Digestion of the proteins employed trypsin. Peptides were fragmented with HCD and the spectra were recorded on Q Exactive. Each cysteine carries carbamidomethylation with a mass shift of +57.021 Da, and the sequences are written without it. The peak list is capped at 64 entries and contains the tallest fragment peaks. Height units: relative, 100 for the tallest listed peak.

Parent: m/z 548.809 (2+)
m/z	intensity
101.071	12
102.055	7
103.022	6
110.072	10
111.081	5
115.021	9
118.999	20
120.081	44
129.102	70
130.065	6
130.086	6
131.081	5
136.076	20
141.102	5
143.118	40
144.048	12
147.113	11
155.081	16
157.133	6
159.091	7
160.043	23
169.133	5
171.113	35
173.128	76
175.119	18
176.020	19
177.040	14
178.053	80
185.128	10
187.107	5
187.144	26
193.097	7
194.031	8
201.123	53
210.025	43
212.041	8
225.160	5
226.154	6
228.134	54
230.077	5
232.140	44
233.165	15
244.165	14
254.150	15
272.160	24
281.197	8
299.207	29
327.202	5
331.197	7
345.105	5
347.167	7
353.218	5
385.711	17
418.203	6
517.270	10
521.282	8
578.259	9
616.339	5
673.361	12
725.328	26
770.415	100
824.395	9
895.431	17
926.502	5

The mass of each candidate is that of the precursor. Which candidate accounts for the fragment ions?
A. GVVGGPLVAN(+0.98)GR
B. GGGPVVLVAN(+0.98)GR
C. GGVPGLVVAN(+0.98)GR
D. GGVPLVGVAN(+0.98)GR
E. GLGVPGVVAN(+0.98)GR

E, peptide GLGVPGVVAN(+0.98)GR. Matched fragment ions of the b and y series: 5 for A, 5 for B, 6 for C, 6 for D and 13 for E.

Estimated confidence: confident
Annotated peaks: [(143.118, "a2"), (171.113, "b2"), (175.119, "y1"), (228.134, "b3"), (232.140, "y2"), (254.150, "int. GVP"), (299.207, "a4"), (327.202, "b4"), (347.167, "y3"), (353.218, "int. VPGV"), (385.711, "y8^2"), (418.203, "y4"), (517.270, "y5"), (616.339, "y6"), (673.361, "y7"), (770.415, "y8"), (926.502, "y10")]